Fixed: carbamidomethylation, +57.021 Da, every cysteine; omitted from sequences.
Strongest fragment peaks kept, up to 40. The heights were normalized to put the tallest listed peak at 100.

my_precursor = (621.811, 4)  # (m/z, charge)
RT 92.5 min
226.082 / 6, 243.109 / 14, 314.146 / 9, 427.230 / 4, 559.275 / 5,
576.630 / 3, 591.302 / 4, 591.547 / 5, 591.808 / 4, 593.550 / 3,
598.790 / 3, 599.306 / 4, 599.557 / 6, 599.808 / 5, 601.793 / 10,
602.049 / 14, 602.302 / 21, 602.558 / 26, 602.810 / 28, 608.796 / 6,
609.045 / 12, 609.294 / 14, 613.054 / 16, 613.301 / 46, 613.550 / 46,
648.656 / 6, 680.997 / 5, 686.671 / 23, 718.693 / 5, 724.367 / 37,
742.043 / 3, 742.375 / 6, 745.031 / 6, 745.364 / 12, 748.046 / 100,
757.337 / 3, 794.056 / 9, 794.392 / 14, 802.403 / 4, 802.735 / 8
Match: NQALNTDNYGHDLAS(+27.99)VQALQRK
Confidence: outside chance
Close rivals: NQALNT(+27.99)DNYGHDLASVQALQRK (outside chance)
Observed mass: 2483.215 Da
Fragment assignments (first sequence): y15+++ at 576.630, y17+++ +TD at 648.656, y18+++ +N at 686.671, y19+++ +L at 724.367, y20+++ +A at 748.046, b2+ +NQ at 243.109, b3+ +A at 314.146, b4+ +L at 427.230, b2-NH3+ at 226.082

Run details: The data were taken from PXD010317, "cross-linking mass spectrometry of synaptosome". The sample was sourced from Mus musculus. Proteins were subjected to digestion with trypsin. MS2 spectra: CID, acquired on LTQ Orbitrap Elite.